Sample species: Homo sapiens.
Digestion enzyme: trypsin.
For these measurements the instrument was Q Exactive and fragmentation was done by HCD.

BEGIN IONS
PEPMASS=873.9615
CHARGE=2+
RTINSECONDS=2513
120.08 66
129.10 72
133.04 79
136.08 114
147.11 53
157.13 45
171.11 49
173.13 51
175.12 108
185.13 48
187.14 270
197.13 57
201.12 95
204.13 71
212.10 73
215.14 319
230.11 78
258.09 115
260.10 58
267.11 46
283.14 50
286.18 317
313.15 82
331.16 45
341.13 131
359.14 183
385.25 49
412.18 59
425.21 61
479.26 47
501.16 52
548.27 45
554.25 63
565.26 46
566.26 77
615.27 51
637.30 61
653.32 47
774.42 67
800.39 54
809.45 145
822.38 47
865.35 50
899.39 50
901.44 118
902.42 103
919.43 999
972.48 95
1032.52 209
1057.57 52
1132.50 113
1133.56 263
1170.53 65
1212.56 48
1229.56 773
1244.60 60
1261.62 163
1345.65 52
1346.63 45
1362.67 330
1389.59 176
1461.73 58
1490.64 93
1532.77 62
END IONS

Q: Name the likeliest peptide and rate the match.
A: {"TIAVTQTLPNAAYNNR": "confident"}

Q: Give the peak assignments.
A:
m/z 175.12: y1
m/z 566.26: y4
m/z 637.30: y5
m/z 822.38: y7
m/z 919.43: y8
m/z 1032.52: y9
m/z 1133.56: y10
m/z 1261.62: y11
m/z 1362.67: y12
m/z 1461.73: y13
m/z 1532.77: y14
m/z 215.14: b2
m/z 286.18: b3
m/z 385.25: b4
m/z 902.42: y8-NH3
m/z 1244.60: y11-NH3
m/z 1345.65: y12-NH3
m/z 197.13: b2-H2O
m/z 187.14: a2
m/z 157.13: internal IA-CO
m/z 171.11: internal AV
m/z 173.13: internal VT-CO
m/z 185.13: internal IA
m/z 201.12: internal VT
m/z 212.10: internal PN
m/z 230.11: internal TQ
m/z 283.14: internal PNA
m/z 313.15: internal TQT-H2O
m/z 331.16: internal TQT
m/z 136.08: imm Y

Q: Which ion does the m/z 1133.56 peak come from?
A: m/z 1133.56 = y10; the last 10 residues (TLPNAAYNNR), charge 1+.

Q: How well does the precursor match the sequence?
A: m/z calculated: 873.9603. Resulting error: +1.4 ppm.